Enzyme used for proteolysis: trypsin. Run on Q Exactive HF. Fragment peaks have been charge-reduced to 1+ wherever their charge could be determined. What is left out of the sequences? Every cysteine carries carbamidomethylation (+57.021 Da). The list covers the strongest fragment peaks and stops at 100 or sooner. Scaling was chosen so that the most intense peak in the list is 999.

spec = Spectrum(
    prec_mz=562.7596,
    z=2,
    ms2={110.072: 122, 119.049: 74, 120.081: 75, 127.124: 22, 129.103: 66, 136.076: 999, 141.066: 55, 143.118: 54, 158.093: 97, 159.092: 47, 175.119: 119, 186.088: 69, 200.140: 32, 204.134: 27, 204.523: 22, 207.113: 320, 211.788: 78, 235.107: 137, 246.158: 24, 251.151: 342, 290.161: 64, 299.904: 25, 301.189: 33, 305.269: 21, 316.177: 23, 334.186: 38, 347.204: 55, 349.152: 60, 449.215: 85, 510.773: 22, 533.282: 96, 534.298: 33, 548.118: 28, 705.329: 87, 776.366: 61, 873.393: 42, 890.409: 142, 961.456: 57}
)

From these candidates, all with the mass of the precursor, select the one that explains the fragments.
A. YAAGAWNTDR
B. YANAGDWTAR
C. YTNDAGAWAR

Candidate B, YANAGDWTAR.

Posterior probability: 0.99
Marked peaks: [(175.119, "y1"), (246.158, "y2"), (347.204, "y3"), (533.282, "y4"), (705.329, "y6"), (776.366, "y7"), (890.409, "y8"), (961.456, "y9"), (235.107, "b2"), (349.152, "b3"), (158.093, "y1-NH3"), (873.393, "y8-NH3"), (207.113, "a2"), (186.088, "int AN"), (136.076, "immonium Y"), (159.092, "immonium W")]